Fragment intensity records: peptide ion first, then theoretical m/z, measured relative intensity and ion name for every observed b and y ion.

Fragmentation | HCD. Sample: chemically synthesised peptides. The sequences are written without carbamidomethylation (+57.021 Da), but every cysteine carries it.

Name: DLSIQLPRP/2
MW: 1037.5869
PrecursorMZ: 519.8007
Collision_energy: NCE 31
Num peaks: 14
116.0706 3 y1
229.1183 31 b2
272.1717 6 y2
305.6872 2 y5++
316.1503 23 b3
362.2292 3 y6++
369.2245 44 y3
429.2344 2 b4
482.3085 34 y4
557.2930 2 b5
610.3671 90 y5
670.3770 1 b6
723.4512 31 y6
810.4832 100 y7

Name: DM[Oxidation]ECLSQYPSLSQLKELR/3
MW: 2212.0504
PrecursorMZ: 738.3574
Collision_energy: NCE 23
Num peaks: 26
175.1190 1 y1
263.0696 33 b2
288.2030 6 y2
392.1122 20 b3
417.2456 2 y3
437.2613 3 y7++
493.8033 1 y8++
537.3193 2 y9++
545.3406 2 y4
552.1429 16 b4
585.8457 45 y10++
658.4246 1 y5
665.2269 13 b5
667.3774 36 y11++
731.4066 23 y12++
752.2590 6 b6
774.9227 100 y13++
831.4647 42 y14++
873.5153 3 y7
880.3175 4 b7
911.4800 43 y15++
963.4346 1 b16++
976.0013 60 y16++
1043.3809 5 b8
1170.6841 9 y10
1333.7474 2 y11

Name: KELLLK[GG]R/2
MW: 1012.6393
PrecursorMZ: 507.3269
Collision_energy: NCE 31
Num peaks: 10
175.1190 9 y1
258.1448 9 b2
371.2289 10 b3
417.2568 15 y2
530.3409 42 y3
597.3970 2 b5
643.4250 49 y4
756.5090 100 y5
839.5349 2 b6
885.5516 78 y6

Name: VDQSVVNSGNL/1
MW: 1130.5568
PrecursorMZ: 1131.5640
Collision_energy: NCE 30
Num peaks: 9
246.1448 15 y2
343.1612 46 b3
390.1983 20 y4
430.1932 74 b4
504.2412 34 y5
529.2617 100 b5
603.3097 37 y6
628.3301 29 b6
742.3730 20 b7

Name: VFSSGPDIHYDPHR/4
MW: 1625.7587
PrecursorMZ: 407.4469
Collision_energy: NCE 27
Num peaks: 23
156.5926 2 y2++
175.1190 20 y1
205.1190 68 y3++
247.1441 19 b2
312.1779 25 y2
334.1761 2 b3
344.1641 1 y5++
383.8527 18 y9+++
402.8599 6 y10+++
409.2306 100 y3
412.6935 23 y6++
431.8705 2 y11+++
469.2356 21 y7++
524.2576 12 y4
526.7490 8 y8++
575.2824 34 b6
603.7861 65 y10++
647.3022 35 y11++
687.3209 26 y5
690.8182 17 y12++
824.3798 24 y6
937.4639 3 y7
1052.4908 2 y8

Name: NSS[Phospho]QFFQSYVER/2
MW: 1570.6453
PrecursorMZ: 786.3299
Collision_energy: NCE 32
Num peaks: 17
175.1190 15 y1
202.0822 12 b2
304.1616 14 y2
369.0806 3 b3
391.1956 1 y6++
403.2299 16 y3
464.7298 2 y7++
497.1392 2 b4
566.2933 17 y4
602.2933 2 y9++
644.2076 4 b5
653.3253 54 y5
781.3839 54 y6
928.4523 100 y7
1075.5208 53 y8
1203.5793 37 y9
1370.5776 2 y10

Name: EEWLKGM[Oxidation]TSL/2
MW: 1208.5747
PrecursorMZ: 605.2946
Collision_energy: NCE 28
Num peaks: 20
132.1019 49 y1
219.1339 78 y2
259.0925 79 b2
320.1816 15 y3
445.1718 39 b3
445.7075 2 b7++
476.2520 16 y8++
496.2313 3 b8++
524.2385 9 y5
539.7473 2 b9++
558.2559 13 b4
652.3334 100 y6
686.3508 2 b5
743.3723 5 b6
765.4175 80 y7
890.4077 13 b7
951.4968 100 y8
991.4553 14 b8
1078.4874 7 b9
1080.5394 4 y9

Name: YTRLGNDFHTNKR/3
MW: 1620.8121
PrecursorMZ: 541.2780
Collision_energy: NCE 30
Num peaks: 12
175.1190 29 y1
328.1854 50 y5++
401.7196 100 y6++
410.7010 14 b7++
417.2568 14 y3
518.3045 79 y4
552.7647 21 b9++
603.2885 7 b10++
655.3634 29 y5
724.3575 7 b12++
820.3948 100 b7
967.4632 29 b8

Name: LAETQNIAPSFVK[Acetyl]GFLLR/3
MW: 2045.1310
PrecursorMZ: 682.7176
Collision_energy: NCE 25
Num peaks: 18
175.1190 6 y1
185.1284 8 b2
288.2030 7 y2
388.2449 19 y6++
437.7791 9 y7++
548.3555 7 y4
603.3557 100 y10++
605.3770 72 y5
638.8743 47 y11++
657.3203 30 b6
770.4043 27 b7
775.4825 56 y6
841.4414 32 b8
874.5509 26 y7
1021.6193 9 y8
1172.5946 7 b11
1205.7041 58 y10
1271.6631 8 b12

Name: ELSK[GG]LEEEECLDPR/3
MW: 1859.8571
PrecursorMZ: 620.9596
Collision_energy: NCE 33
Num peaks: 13
175.1190 5 y1
243.1339 4 b2
272.1717 100 y2
330.6603 2 y5++
387.1987 4 y3
500.2827 4 y4
572.3038 2 b4
660.3134 13 y5
789.3560 8 y6
918.3986 5 y7
1047.4412 4 y8
1176.4838 3 y9
1289.5677 3 y10

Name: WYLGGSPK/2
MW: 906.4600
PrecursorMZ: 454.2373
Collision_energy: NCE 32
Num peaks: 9
147.1128 7 y1
244.1656 83 y2
331.1976 10 y3
350.1499 14 b2
388.2191 5 y4
445.2405 53 y5
463.2340 1 b3
558.3246 100 y6
721.3879 56 y7

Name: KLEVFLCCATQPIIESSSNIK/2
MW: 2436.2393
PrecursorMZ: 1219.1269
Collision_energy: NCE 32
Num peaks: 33
147.1128 5 y1
242.1863 8 b2
260.1969 9 y2
371.2289 17 b3
374.2398 9 y3
461.2718 17 y4
470.2973 24 b4
548.3038 15 y5
617.3657 21 b5
635.3359 38 y6
675.8309 2 b11++
724.3572 4 b12++
730.4498 32 b6
764.3785 38 y7
780.8993 3 b13++
877.4625 28 y8
890.4804 15 b7
990.5466 3 y9
1050.5111 7 b8
1087.5994 100 y10
1121.5482 13 b9
1215.6580 10 y11
1222.5958 12 b10
1316.7056 17 y12
1350.6544 36 b11
1387.7427 14 y13
1447.7073 3 b12
1547.7734 15 y14
1560.7913 9 b13
1673.8754 7 b14
1707.8041 22 y15
1802.9180 4 b15
1820.8881 12 y16